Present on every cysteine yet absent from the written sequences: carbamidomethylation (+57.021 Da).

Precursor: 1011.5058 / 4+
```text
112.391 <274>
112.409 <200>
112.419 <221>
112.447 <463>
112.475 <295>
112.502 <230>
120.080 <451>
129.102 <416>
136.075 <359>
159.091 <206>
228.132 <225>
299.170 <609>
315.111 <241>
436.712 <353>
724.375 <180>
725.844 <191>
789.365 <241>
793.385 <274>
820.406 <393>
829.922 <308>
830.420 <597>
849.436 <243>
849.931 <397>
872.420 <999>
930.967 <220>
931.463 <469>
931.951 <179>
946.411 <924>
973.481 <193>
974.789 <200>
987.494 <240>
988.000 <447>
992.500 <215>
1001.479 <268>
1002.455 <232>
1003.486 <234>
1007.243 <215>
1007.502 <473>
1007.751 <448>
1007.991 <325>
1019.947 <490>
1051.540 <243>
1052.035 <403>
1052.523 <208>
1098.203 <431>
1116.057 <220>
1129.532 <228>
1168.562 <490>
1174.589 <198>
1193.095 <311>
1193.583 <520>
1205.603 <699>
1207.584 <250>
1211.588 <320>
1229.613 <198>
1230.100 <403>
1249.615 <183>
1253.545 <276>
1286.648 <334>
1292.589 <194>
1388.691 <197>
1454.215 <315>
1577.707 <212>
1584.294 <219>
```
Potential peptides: {"LNALKPDNRIESEGGFIETWNPNNKPFQCAGVALSR": "low"}
Neutral mass: 4041.994 Da
Annotation: 1205.603 y11, 724.375 y13++, 829.922 y15++, 1168.562 y31+++, 228.132 b2, 299.170 b3, 992.500 b18++, 1193.095 b21++, 849.436 b8-NH3, 1007.243 prec-NH3++++, 120.080 immonium F, 159.091 immonium W, 830.420 y15++ isotope, 1007.502 prec-NH3++++ isotope, 1007.751 prec-NH3++++ 2nd isotope

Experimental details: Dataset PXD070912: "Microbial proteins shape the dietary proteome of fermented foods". The proteins had been digested by trypsin. Recorded with HCD fragmentation (instrument: Orbitrap Exploris 480).